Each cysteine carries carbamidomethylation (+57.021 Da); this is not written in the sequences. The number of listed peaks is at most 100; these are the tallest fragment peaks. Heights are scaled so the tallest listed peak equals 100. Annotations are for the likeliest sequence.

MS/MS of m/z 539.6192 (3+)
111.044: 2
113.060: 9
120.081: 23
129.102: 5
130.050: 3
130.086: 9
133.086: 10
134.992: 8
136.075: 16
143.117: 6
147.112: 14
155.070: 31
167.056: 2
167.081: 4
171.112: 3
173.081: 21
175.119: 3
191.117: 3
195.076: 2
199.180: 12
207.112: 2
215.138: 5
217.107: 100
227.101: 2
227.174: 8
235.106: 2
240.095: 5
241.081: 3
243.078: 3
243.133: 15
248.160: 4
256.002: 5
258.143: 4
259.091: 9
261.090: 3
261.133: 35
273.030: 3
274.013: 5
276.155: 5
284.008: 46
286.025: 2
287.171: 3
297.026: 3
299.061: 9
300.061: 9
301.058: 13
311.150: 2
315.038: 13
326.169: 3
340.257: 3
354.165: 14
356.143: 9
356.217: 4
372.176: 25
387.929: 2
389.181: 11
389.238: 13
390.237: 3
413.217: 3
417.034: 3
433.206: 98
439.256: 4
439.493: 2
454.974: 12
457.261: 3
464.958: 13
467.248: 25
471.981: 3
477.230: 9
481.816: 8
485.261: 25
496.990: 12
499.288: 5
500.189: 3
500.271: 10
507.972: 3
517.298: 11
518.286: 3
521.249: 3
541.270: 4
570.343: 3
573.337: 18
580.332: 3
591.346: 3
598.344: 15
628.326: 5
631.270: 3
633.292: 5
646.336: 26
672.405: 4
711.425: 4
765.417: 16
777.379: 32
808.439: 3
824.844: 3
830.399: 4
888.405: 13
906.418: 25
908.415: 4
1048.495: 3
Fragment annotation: [(147.112, "y1"), (276.155, "y2"), (389.238, "y3"), (517.298, "y4"), (646.336, "y5"), (777.379, "y6"), (906.418, "y7"), (259.091, "b2"), (372.176, "b3"), (485.261, "b4"), (598.344, "b5"), (711.425, "b6"), (129.102, "y1-H2O"), (130.086, "y1-NH3"), (258.143, "y2-H2O"), (499.288, "y4-H2O"), (500.271, "y4-NH3"), (628.326, "y5-H2O"), (888.405, "y7-H2O"), (241.081, "b2-H2O"), (354.165, "b3-H2O"), (467.248, "b4-H2O"), (580.332, "b5-H2O"), (457.261, "a4"), (340.257, "int. LLL"), (356.217, "int. ELL")]
ID: EELLLLEMEQLEK (99%)
Molecular formula: C71H121N15O25S | Precursor mass error: -1.3 ppm | Bond coverage: 11 of 12 | Protein: Serine/threonine-protein phosphatase 4 regulatory subunit 4 (PPP4R4, Q6NUP7) | Location: 702-714 | Species: Homo sapiens | Precursor neutral mass: 1615.836 Da | Residues the ladder does not order: none

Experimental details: Sample species: Homo sapiens. Enzyme used for proteolysis: trypsin. Ion dissociation was performed by HCD.